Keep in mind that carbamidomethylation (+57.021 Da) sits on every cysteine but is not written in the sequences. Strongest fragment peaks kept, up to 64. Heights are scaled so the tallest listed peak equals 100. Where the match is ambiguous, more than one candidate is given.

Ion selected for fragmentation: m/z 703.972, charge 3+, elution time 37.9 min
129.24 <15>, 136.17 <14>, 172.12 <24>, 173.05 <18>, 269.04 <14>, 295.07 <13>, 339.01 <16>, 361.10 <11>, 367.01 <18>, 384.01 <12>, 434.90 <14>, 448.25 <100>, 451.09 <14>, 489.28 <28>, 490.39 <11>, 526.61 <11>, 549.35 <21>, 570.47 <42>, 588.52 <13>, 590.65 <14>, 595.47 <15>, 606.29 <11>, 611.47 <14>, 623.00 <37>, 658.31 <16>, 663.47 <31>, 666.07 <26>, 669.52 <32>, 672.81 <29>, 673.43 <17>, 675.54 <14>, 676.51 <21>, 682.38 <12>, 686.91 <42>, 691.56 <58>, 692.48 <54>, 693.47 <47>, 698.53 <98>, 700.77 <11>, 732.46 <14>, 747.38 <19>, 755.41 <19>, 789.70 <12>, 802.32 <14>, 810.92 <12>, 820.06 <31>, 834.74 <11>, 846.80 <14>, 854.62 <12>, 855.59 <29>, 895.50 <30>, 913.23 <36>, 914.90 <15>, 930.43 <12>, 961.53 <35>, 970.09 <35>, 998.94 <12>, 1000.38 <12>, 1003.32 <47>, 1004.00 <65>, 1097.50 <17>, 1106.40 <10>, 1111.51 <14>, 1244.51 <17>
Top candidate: NGNDAEQHFSDYGWKEGR (0.99)
Formula: C90H124N28O32
Calculated mass: 2108.8936 Da
Share of listed intensity explained: 38%
Backbone bonds with an ion: 13 of 17
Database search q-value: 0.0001
Residues whose order the peaks leave open: N1-G2, S10-D11, E16-R18
Peaks accounted for:
- y7^2+, 448.25
- y11^2+, 691.56
- y10^2+, 623.00
- y15^2+, 913.23
- y16^2+, 970.09
- y13^2+, 820.06
- y7, 895.50
- y14^2+, 855.59
- y4, 489.28
- b2, 172.12
- y9^2+, 549.35
- y12^2+, 755.41
- y10, 1244.51
- y9, 1097.50
- y5-17, 658.31
- Y immonium, 136.17
- y5, 675.54
- y6, 732.46
- b14-18^2+, 802.32
- b3-17, 269.04
- y3, 361.10
- y4 isotope, 490.39

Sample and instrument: The biological source of the sample is Methylorubrum extorquens PA1. Conditions of this sample: strain: PA1; material: bacterial cells; setting: in planta (Arabidopsis thaliana phyllosphere). Cleavage enzyme: trypsin. Acquisition details: instrument Orbitrap Fusion, fragmentation HCD. Expect fragment mass errors of up to 0.5 m/z.